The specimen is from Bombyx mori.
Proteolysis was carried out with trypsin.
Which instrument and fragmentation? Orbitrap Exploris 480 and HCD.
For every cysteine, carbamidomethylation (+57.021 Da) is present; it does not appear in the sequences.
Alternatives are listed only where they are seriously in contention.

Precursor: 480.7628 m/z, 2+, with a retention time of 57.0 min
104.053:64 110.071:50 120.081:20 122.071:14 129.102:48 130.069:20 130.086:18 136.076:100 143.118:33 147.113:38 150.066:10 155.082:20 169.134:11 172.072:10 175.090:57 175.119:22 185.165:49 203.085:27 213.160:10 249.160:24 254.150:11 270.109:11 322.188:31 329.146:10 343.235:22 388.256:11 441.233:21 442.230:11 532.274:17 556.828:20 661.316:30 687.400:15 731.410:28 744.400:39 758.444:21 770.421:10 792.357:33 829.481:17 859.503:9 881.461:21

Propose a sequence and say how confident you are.
MAADAIAAVK - 99%

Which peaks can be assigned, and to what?
147.113: y1
388.256: y4
687.400: y7
758.444: y8
829.481: y9
203.085: b2
129.102: y1-H2O
130.086: y1-NH3
175.090: a2
329.146: internal-AADA
104.053: imm(M)

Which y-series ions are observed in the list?
y1, y4, y7, y8 and y9.

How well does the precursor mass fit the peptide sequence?
The deviation from the calculated m/z of 480.7628 is 0.0 ppm.

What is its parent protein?
Valine--tRNA ligase (A0A8R1WFH8), residues 469 to 478.

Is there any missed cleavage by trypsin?
There are none.